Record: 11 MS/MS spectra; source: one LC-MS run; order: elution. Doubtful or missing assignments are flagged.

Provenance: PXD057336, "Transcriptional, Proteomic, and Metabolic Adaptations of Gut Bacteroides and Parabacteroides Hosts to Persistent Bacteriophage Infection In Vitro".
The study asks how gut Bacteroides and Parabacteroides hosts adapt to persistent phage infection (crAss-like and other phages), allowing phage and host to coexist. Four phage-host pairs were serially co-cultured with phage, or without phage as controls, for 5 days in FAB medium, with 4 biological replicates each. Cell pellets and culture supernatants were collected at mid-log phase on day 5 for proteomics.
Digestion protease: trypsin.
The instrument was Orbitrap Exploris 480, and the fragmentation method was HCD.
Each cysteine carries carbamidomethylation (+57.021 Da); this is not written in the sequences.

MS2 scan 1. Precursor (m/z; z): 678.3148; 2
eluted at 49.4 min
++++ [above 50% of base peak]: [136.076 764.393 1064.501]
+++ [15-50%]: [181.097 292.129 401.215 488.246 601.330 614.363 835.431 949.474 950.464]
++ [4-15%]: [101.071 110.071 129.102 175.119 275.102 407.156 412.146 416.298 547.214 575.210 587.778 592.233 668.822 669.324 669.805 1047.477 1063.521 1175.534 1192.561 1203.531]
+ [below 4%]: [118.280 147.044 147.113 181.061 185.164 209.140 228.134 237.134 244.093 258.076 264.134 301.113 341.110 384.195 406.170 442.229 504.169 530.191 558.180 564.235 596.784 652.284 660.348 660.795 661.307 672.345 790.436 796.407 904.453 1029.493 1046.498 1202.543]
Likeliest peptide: YQN(+0.98)NAYLSPER
Confidence in the match: 0.95
Peak assignments:
- 101.071: immonium Q
- 136.076: immonium Y
- 175.119: y1
- 244.093: internal QN(+0.98)
- 264.134: a2
- 275.102: b2-NH3
- 292.129: b2
- 301.113: internal N(+0.98)NA
- 401.215: y3
- 407.156: b3
- 488.246: y4
- 504.169: b4-NH3
- 575.210: b5-NH3
- 587.778: y10-H2O^2+
- 592.233: b5
- 596.784: y10^2+
- 601.330: y5
- 669.805: parent-NH3^2+
- 764.393: y6
- 835.431: y7
- 949.474: y8
- 1046.498: y9-H2O
- 1047.477: y9-NH3
- 1064.501: y9
- 1175.534: y10-NH3
- 1192.561: y10

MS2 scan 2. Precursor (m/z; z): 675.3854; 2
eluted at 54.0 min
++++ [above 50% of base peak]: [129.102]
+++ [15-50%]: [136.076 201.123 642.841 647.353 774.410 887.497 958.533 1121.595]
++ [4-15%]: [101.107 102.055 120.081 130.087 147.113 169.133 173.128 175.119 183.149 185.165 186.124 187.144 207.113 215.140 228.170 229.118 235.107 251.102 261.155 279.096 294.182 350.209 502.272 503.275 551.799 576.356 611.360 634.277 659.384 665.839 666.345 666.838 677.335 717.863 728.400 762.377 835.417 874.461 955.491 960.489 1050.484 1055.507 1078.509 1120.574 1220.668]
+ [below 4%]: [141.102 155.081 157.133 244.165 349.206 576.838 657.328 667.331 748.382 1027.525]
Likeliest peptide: KVYAIDNALVSR at M+1
Confidence in the match: 0.99
Peak assignments:
- 101.107: a1
- 136.076: immonium Y
- 175.119: y1
- 228.170: b2
- 659.384: y6
- 774.410: y7
- 887.497: y8
- 958.533: y9
- 1121.595: y10
- 1220.668: y11

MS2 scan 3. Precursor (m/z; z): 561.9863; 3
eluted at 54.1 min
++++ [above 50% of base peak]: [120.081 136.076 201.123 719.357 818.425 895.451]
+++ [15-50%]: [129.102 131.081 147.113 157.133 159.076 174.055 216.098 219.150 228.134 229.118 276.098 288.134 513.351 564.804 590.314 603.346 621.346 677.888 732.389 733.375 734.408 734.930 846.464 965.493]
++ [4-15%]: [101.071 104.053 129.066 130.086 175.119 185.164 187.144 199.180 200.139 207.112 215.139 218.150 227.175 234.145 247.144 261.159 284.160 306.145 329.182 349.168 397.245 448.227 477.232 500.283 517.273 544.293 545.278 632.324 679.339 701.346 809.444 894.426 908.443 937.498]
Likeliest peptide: TNLLLEDAGKDPIKR at M+1
Confidence in the match: 0.90
Peak assignments:
- 175.119: y1
- 200.139: y3-NH3^2+
- 216.098: b2
- 329.182: b3
- 500.283: y9^2+
- 513.351: y4
- 564.804: y10^2+
- 621.346: y11^2+
- 677.888: y12^2+

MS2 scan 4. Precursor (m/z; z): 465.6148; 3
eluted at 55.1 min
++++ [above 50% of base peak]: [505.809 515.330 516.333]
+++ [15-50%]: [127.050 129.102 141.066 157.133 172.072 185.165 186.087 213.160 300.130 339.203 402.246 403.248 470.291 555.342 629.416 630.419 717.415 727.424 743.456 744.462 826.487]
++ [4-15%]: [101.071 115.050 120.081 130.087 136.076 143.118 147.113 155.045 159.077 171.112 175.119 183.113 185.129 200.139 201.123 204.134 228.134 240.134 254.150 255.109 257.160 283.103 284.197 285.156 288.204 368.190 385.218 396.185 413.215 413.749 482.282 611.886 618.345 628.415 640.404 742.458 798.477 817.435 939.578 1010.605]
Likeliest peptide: GNLVAIVGRPNVGK at M+1
Confidence in the match: 0.85
Lower-ranked matches: GNIVAIVGRPNVGK at M+1 0.10
Mass alone cannot separate the I and L versions.
Peak assignments, assuming the first:
- 129.102: y1-H2O
- 130.087: y1-NH3
- 147.113: y1
- 155.045: b2-NH3
- 172.072: b2
- 204.134: y2
- 257.160: a3
- 284.197: internal LVA
- 285.156: b3
- 413.749: y8^2+
- 470.291: y9^2+
- 505.809: y10^2+
- 555.342: y11^2+
- 611.886: y12^2+
- 727.424: y7
- 826.487: y8
- 939.578: y9
- 1010.605: y10

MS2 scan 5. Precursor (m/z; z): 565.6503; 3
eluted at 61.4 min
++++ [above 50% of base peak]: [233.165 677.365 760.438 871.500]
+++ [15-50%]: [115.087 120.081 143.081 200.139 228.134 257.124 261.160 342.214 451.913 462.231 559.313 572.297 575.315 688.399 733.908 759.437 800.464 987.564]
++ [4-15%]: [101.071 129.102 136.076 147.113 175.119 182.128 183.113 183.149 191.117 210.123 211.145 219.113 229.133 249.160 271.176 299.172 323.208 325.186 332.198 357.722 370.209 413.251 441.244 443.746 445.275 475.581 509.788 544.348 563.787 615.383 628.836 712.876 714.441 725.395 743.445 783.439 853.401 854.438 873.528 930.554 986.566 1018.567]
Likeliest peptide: QVLPLQEGDNVIGRR at M+1
Confidence in the match: 0.99
Peak assignments:
- 101.071: a1
- 175.119: y1
- 200.139: a2
- 210.123: b2-H2O
- 228.134: b2
- 323.208: b3-H2O
- 357.722: y6^2+
- 443.746: y8^2+
- 451.913: y12^3+
- 559.313: parent-H2O^3+
- 563.787: y10-NH3^2+
- 572.297: y10^2+
- 628.836: y11^2+
- 677.365: y12^2+
- 714.441: y6
- 725.395: y13-NH3^2+
- 733.908: y13^2+
- 783.439: y14^2+

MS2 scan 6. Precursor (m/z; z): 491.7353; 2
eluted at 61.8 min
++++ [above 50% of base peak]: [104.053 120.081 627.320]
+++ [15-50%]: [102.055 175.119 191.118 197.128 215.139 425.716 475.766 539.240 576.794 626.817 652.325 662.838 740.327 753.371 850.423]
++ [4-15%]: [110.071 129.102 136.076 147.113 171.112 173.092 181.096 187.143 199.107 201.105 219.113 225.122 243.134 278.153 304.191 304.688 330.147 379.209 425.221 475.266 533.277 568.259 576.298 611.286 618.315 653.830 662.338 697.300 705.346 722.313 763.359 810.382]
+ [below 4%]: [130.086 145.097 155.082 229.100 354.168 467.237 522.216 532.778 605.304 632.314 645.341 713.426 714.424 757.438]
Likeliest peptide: MPTICGFR at M+1
Confidence in the match: 0.99
Peak assignments:
- 104.053: immonium M
- 120.081: immonium F
- 171.112: internal PT-CO
- 175.119: y1
- 181.096: internal PT-H2O
- 187.143: internal TI-CO
- 197.128: internal TI-H2O
- 199.107: internal PT
- 201.105: a2
- 215.139: internal TI
- 229.100: b2
- 330.147: b3
- 379.209: y3
- 425.221: b4-H2O
- 425.716: y7^2+
- 522.216: y4-NH3
- 539.240: y4
- 652.325: y5
- 753.371: y6
- 850.423: y7

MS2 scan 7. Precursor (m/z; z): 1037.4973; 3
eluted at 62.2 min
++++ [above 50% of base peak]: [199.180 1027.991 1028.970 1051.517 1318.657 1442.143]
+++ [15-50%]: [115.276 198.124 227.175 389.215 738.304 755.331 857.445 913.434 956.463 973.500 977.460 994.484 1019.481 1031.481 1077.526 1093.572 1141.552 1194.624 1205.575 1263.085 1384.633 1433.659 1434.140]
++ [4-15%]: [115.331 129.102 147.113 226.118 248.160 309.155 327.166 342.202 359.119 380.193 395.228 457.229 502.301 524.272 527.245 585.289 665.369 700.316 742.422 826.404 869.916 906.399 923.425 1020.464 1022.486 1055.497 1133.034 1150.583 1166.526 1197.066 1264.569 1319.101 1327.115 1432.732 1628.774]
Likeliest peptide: LLDDQDQQVTQSSTRVEGDQNEVEFTK at M+1
Confidence in the match: 0.99
Peak assignments:
- 129.102: y1-H2O
- 147.113: y1
- 199.180: a2
- 227.175: b2
- 248.160: y2
- 342.202: b3
- 359.119: internal DDQ
- 395.228: y3
- 457.229: b4
- 524.272: y4
- 585.289: b5
- 700.316: b6
- 826.404: y14^2+
- 869.916: y15^2+
- 913.434: y16^2+
- 923.425: y24^3+
- 977.460: y17^2+
- 994.484: y8
- 1019.481: y18-NH3^2+
- 1027.991: y18^2+
- 1031.481: parent-NH3^3+
- 1055.497: b9
- 1077.526: y19^2+
- 1133.034: y20-NH3^2+
- 1141.552: y20^2+
- 1166.526: y10
- 1197.066: y21-NH3^2+
- 1205.575: y21^2+
- 1263.085: y22^2+
- 1327.115: y23^2+
- 1384.633: y24^2+
- 1442.143: y25^2+

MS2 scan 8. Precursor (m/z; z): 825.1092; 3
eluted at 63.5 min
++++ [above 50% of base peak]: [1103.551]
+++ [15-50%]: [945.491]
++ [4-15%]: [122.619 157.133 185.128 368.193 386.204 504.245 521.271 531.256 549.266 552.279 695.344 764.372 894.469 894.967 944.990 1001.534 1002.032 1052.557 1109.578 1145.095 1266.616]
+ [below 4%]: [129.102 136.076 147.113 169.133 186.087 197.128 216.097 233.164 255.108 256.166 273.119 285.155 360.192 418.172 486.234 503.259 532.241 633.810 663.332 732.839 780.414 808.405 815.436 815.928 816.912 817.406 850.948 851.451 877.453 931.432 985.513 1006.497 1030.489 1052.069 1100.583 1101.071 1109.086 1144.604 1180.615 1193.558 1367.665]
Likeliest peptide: LAANTLTSAAIQTNQITREEAQK at M+1
Confidence in the match: 0.60
Lower-ranked matches: LAANTLTSAAIQTN(+0.98)QITREEAQK 0.10; LAAN(+0.98)TLTSAAIQTNQITREEAQK 0.05
The 1 Da shift has two readings: isotope or deamidation.
Peak assignments, assuming the first:
- 129.102: y1-H2O
- 147.113: y1
- 157.133: a2
- 185.128: b2
- 256.166: b3
- 815.436: y14^2+
- 850.948: y15^2+
- 851.451: y15^2+ 13C
- 894.469: y16^2+
- 894.967: y16^2+ 13C
- 944.990: y17^2+
- 945.491: y17^2+ 13C
- 1001.534: y18^2+
- 1002.032: y18^2+ 13C
- 1052.069: y19^2+
- 1100.583: y20-NH3^2+
- 1109.086: y20^2+
- 1109.578: y20^2+ 13C
- 1144.604: y21^2+

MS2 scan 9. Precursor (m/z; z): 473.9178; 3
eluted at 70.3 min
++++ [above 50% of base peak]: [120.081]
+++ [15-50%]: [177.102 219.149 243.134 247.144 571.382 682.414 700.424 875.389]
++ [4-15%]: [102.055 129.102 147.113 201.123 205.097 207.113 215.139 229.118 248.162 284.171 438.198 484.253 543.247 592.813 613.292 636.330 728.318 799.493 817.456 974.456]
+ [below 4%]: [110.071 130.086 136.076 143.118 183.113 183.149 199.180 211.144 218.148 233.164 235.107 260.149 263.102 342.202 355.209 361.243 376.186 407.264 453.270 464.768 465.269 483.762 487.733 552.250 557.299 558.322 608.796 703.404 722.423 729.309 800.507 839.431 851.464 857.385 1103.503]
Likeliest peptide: FSAFGRFPGGFTK at M+1
Confidence in the match: 0.75
Peak assignments:
- 120.081: immonium F
- 129.102: y1-H2O
- 130.086: y1-NH3
- 147.113: y1
- 207.113: a2
- 235.107: b2
- 248.162: y2
- 483.762: y9^2+
- 557.299: y10^2+
- 592.813: y11^2+
- 636.330: y12^2+

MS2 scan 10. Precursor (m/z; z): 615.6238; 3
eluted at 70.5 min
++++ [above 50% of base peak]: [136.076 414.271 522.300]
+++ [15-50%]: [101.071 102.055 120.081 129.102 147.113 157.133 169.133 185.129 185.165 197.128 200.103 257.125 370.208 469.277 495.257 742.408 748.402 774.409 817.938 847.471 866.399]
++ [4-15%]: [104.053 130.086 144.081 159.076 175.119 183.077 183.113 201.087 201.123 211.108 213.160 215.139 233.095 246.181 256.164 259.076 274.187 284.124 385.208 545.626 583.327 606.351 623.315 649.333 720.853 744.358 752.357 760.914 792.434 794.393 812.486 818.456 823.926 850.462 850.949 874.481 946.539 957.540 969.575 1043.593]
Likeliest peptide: LAAEIMDAYNEQGGAYK at M+1
Confidence in the match: 0.95
Peak assignments:
- 101.071: immonium Q
- 102.055: immonium E
- 104.053: immonium M
- 129.102: y1-H2O
- 130.086: y1-NH3
- 136.076: immonium Y
- 147.113: y1
- 157.133: a2
- 185.129: b2
- 211.108: y4-NH3^2+
- 256.164: b3
- 385.208: b4
- 495.257: y5
- 623.315: y6
- 744.358: b7
- 752.357: y7
- 866.399: y8

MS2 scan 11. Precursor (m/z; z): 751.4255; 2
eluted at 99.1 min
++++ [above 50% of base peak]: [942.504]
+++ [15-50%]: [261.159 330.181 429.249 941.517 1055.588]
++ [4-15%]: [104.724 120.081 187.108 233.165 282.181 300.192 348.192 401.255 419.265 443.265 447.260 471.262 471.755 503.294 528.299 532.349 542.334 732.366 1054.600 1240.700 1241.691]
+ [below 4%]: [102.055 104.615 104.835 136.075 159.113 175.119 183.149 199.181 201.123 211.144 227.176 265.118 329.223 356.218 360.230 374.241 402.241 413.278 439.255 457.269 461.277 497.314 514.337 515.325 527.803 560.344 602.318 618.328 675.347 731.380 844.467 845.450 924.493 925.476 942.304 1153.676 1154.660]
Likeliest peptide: FLSVLPLGGN(+0.98)NITR
Confidence in the match: 0.95
Peak assignments:
- 120.081: immonium F
- 159.113: internal SV-CO
- 175.119: y1
- 183.149: internal LP-CO
- 187.108: internal SV
- 201.123: internal LS
- 211.144: internal LP
- 233.165: a2
- 261.159: b2
- 282.181: internal LSV-H2O
- 300.192: internal LSV
- 330.181: b3-H2O
- 348.192: b3
- 413.278: internal LSVL
- 419.265: a4
- 429.249: b4-H2O
- 447.260: b4
- 471.755: y9^2+
- 503.294: y4
- 528.299: y10^2+
- 532.349: a5
- 542.334: b5-H2O
- 560.344: b5
- 618.328: y5
- 675.347: y6
- 732.366: y7
- 845.450: y8
- 924.493: y9-H2O
- 925.476: y9-NH3
- 942.504: y9
- 1055.588: y10
- 1154.660: y11
- 1241.691: y12